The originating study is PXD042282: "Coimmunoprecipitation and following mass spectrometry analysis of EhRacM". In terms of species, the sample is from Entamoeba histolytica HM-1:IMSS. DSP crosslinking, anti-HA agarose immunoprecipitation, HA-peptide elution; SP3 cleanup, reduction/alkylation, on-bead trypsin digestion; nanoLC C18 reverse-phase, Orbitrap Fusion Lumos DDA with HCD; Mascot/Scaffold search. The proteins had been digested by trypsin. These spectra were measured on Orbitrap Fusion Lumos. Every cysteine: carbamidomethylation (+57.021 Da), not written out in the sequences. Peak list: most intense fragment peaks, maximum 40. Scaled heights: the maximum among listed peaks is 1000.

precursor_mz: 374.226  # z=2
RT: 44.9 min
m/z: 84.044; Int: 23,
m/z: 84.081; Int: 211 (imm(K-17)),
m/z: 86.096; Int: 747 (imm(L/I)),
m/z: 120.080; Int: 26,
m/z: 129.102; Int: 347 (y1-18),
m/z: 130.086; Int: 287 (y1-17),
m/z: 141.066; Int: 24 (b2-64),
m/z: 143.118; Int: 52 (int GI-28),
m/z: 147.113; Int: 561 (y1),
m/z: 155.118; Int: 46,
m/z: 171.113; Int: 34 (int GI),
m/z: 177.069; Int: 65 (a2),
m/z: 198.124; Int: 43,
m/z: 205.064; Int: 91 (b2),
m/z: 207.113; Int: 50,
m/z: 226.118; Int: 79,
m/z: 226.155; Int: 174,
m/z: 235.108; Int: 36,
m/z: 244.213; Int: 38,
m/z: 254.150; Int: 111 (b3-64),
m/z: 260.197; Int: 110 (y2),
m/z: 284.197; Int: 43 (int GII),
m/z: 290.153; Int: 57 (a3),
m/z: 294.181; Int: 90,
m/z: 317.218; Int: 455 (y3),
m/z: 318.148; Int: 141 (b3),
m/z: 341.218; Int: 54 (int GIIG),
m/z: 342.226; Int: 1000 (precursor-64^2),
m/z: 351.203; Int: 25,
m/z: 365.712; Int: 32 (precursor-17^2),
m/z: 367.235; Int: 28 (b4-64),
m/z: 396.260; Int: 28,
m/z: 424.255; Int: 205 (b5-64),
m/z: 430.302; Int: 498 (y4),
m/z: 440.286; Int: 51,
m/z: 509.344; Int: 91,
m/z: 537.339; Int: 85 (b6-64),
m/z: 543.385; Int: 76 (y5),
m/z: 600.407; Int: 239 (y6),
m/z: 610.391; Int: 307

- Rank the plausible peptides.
  #1 M[Oxidation]GIIGIK, firm, 99%

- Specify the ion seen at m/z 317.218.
  At m/z 317.218: y3, corresponding to the last 3 residues (GIK), charge 1+.

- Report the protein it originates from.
  40S ribosomal protein S3 (EHI_146340, C4LT02), residues 193 to 199.

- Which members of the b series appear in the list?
  b2 and b3.